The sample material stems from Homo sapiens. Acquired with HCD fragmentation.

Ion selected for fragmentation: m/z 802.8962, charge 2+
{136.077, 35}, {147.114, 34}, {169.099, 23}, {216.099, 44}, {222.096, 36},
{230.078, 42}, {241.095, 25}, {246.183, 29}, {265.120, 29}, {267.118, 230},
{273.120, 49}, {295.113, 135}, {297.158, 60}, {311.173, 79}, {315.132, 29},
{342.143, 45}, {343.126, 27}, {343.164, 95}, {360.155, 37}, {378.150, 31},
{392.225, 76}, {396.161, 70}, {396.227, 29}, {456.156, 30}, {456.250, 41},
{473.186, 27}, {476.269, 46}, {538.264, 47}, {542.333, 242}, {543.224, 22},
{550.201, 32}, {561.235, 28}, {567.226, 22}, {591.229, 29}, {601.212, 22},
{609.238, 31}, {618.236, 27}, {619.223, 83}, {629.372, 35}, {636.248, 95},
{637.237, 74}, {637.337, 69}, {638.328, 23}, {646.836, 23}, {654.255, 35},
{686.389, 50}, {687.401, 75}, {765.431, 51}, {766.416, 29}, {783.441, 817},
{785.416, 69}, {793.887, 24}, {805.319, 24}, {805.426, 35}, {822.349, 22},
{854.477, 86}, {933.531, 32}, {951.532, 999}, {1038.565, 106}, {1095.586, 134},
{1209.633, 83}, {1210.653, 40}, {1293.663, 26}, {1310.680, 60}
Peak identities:
136.08 imm. Y
147.11 y1
169.10 internal PA
216.10 internal TN
246.18 y2
265.12 internal YT
267.12 a2
273.12 internal TNG
295.11 b2
297.16 internal PAQ
360.16 internal TNGS
378.15 b3-H2O
392.23 y8^2
396.16 b3
396.23 internal PAQV
476.27 y10^2
538.26 internal PGSPAQ
542.33 y5
550.20 b5-NH3
567.23 b5
636.25 b6-H2O
637.24 b6-NH3
646.84 y14-H2O^2
654.26 b6
686.39 y7
765.43 y8-H2O
766.42 y8-NH3
783.44 y8
793.89 prec-H2O^2
805.32 b8-NH3
822.35 b8
854.48 y9
951.53 y10
1038.57 y11
1095.59 y12
1209.63 y13
1293.66 y14-NH3
1310.68 y14
Call: MYTNGSPAPGSPAQVK 0.99
PTMs: none | Matched intensity: 79% | Protein match: 55 kDa erythrocyte membrane protein (MPP1, Q00013) | Position in protein: 47-62 | Species: Homo sapiens | Observed mass: 1603.778 Da